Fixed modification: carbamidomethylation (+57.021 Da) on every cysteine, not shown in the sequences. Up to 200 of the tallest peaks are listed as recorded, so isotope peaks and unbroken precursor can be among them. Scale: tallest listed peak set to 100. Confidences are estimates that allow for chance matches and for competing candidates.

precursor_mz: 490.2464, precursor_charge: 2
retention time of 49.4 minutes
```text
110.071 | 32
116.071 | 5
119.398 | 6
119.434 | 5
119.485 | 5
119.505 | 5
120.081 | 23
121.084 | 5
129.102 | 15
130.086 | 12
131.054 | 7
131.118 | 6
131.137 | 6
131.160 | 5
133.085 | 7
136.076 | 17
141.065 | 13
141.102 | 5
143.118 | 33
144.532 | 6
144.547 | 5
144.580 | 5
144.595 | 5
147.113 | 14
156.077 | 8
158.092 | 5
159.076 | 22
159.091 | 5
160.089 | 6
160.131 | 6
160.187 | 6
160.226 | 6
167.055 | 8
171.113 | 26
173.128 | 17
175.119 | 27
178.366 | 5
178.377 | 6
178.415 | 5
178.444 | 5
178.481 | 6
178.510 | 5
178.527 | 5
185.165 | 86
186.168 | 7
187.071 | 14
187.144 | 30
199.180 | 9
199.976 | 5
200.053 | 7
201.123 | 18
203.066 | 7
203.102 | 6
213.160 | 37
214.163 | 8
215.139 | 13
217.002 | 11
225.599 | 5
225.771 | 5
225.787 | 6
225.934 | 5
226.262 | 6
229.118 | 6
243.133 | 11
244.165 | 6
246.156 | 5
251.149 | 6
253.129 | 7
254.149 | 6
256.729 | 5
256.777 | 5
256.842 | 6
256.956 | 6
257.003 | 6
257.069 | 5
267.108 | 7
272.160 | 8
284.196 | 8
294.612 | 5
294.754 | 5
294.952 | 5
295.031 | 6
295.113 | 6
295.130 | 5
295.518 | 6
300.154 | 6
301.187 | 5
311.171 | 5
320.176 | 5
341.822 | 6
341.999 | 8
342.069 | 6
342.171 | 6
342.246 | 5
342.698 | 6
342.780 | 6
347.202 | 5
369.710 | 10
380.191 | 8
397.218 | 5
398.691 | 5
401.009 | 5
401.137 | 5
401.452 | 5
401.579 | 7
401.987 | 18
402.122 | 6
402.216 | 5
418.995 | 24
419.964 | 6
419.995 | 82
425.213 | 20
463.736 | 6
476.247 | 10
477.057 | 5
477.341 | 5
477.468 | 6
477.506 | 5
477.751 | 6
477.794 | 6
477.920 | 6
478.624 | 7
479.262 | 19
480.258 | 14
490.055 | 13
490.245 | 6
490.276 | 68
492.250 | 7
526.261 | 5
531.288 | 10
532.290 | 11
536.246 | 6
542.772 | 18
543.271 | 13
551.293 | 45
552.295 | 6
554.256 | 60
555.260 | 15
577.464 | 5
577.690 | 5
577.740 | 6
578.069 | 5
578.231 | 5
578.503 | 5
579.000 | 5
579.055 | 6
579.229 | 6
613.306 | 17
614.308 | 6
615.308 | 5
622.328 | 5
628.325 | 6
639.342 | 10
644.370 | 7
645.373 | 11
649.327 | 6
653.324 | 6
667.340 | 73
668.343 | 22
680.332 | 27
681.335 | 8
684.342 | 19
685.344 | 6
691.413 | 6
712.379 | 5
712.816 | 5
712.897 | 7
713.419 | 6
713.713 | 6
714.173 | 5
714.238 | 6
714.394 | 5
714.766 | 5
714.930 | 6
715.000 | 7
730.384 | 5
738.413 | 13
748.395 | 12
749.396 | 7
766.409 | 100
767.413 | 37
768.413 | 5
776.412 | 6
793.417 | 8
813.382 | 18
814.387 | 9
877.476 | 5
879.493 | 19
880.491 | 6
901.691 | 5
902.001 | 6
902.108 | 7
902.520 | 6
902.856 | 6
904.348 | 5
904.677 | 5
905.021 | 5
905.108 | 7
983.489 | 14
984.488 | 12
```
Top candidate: ADLEAFSAR (90%)
Modified residues: none
Elemental formula: C42H66N12O15
Error: +1.2 ppm
Explained intensity: 11%
Bond coverage: 6 of 8
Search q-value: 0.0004
Source protein: Eukaryotic translation initiation factor 3 30 kDa subunit (A0A0F7SL80)
Location: 151-159
Protein's organism: Phaffia rhodozyma
Measured neutral mass: 978.478 Da
Stretches of unproven order: A1-D2, F6-S7
Identified fragments:
Imm-F: 120.081
Imm-F+i: 121.084
y1-17: 158.092
a2: 159.076
y1: 175.119
b2: 187.071
y2: 246.156
a3: 272.160
b3: 300.154
y7^2: 397.218
y4: 480.258
prec^2: 490.245
y5: 551.293
y5+i: 552.295
y6: 680.332
y6+i: 681.335
y7: 793.417
Apparently also in the isolation window: LVAVTGLEAHETAR (3+), giving b2 213.160, b3 284.196, y3 347.202, y4 476.247, y5 613.306, y6 684.342, y7 813.382, y9 983.489

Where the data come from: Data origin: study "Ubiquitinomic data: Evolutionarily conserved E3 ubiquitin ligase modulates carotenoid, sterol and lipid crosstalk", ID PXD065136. The sample comes from Phaffia rhodozyma. Sample details: strain: CBS 6938; material: cells; time: 12 h culture; extract: K-ε-GG ubiquitin remnant peptide enrichment. Enzymatic digestion was performed using trypsin. Mass spectrometer: Q Exactive HF-X. Fragmentation method: HCD.